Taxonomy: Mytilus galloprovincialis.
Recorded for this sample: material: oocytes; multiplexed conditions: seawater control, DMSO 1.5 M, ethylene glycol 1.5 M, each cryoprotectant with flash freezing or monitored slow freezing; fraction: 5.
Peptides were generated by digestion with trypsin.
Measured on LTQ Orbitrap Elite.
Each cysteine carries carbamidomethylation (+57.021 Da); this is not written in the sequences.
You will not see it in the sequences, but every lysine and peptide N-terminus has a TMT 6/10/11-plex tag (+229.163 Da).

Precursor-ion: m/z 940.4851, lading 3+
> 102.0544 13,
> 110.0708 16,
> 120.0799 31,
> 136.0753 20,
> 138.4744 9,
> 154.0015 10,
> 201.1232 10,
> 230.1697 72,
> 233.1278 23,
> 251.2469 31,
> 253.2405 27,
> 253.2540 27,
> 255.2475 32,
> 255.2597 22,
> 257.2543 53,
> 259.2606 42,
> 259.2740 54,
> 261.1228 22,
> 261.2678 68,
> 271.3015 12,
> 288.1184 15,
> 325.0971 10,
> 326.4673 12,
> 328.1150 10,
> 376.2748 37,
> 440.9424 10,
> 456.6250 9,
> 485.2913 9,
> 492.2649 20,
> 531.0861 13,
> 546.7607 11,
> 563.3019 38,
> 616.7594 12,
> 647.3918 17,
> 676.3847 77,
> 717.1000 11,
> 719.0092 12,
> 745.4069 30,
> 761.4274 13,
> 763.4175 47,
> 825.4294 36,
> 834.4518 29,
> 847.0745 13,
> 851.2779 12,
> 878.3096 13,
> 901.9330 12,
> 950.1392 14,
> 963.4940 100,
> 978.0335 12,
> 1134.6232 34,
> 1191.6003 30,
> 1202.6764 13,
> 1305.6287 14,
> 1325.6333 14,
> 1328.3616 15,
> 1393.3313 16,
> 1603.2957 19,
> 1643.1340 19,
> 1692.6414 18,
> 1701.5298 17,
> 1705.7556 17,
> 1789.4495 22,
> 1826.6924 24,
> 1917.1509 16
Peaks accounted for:
* 376.2748 = y1 +K
* 825.4294 = y5
* 492.2649 = b2 +FD
* 563.3019 = b3 +A
* 676.3847 = b4 +I
* 763.4175 = b5 +S
* 834.4518 = b6 +A
* 963.4940 = b7 +E
* 1191.6003 = b9 +LD
* 647.3918 = y4-CH4SO
* 745.4069 = b5-H2O
* 288.1184 = int SAE
* 102.0544 = immonium E
* 120.0799 = immonium F
* 136.0753 = immonium Y
* 230.1697 = whole tag
Interpretation: FDAISAELDTEVTPYINSM(+15.99)TK
Match confidence: very likely
Formula: C119[13C]8H201N25[15N]2O42S
Calculated mass: 2818.4352 Da
Error: -0.6 ppm
Matched intensity: 40%
Backbone bonds with an ion: 9 of 20
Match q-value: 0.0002
Taxon: Mytilus galloprovincialis
Measured neutral mass: 2818.433 Da
Order not shown by the fragments: F1-D2, L8-D9, T10-I16, N17-T20